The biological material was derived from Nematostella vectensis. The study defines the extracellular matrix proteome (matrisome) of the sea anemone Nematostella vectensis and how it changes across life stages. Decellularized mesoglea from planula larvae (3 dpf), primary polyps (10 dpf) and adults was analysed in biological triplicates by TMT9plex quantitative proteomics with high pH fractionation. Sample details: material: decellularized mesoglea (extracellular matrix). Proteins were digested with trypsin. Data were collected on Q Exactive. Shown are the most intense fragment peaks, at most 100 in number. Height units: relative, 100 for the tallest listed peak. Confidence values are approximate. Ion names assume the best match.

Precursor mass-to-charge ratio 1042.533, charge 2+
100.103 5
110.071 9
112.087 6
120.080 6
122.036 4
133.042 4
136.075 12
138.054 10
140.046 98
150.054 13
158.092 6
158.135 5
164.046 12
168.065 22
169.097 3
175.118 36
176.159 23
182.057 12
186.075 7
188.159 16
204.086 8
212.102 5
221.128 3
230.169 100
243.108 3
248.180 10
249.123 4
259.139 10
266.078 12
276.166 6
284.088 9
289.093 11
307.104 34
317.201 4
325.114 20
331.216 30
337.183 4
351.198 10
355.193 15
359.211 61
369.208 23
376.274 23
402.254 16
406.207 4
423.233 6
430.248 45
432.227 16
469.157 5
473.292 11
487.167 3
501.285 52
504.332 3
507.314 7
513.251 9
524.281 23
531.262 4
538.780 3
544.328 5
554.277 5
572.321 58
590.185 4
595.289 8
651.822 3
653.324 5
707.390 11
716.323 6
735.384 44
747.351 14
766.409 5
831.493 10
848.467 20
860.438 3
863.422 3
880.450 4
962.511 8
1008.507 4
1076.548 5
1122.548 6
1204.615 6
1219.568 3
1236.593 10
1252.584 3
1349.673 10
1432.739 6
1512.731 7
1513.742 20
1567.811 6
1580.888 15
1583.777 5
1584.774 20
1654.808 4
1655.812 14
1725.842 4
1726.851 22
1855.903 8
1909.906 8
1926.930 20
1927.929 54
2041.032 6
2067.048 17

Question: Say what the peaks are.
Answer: y1 (175.12); y2 (276.17); y3 (423.23); y4 (524.28); y5 (653.32); y6 (766.41); y7 (880.45); y8 (1008.51); y9 (1122.55); y10 (1236.59); y11 (1349.67); y12 (1512.73); y13 (1583.78); y14 (1654.81); y15 (1725.84); y15^2+ (863.42); b1 (359.21); b2 (430.25); b3 (501.29); b4 (572.32); b5 (735.38); b6 (848.47); b7 (962.51); b8 (1076.55); b9 (1204.62); y1-NH3 (158.09); y2-NH3 (259.14); y3-NH3 (406.21); y10-NH3 (1219.57); a1 (331.22); a2 (402.25); a3 (473.29); a4 (544.33); a5 (707.39); immonium R-NH3 (112.09); immonium F (120.08); immonium Y (136.08); tag ion (230.17)

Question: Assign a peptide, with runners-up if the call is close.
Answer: [TMT6plex]-EAAAYINNQNLETFTR
Certainty: 99%

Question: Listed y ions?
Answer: y1, y2, y3, y4, y5, y6, y7, y8, y9, y10, y11, y12, y13, y14 and y15.

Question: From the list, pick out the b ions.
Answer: b1, b2, b3, b4, b5, b6, b7, b8 and b9.